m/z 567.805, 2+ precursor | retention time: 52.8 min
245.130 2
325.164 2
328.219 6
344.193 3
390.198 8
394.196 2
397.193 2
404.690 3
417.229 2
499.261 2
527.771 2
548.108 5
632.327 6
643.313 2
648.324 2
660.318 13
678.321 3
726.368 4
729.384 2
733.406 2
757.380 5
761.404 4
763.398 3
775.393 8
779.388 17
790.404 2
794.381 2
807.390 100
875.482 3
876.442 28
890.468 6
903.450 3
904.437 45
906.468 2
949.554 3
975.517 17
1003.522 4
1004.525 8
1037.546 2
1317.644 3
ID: PYRGWFPVI
Posterior probability: 99%
Modified residues: none
Elemental formula: C58H79N13O11
Theoretical neutral mass: 1133.6022 Da
Backbone bonds with an ion: 4 of 8
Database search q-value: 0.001
Organism: Homo sapiens
Ions assigned:
* 245.130 = int. FP
* 328.219 = y3
* 344.193 = int. FPV
* 632.327 = a5
* 660.318 = b5
* 779.388 = a6
* 807.390 = b6
* 876.442 = a7
* 904.437 = b7
* 1037.546 = y8

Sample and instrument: The material is from Homo sapiens. Recorded for this sample: material: pleural effusion cells; clinical group: epithelioid malignant pleural mesothelioma; extract: HLA class I peptides (W6/32 immunoprecipitation). Data were acquired on peptides that had not been treated with a protease. Note that the instrument was Bruker Daltonics timsTOF series.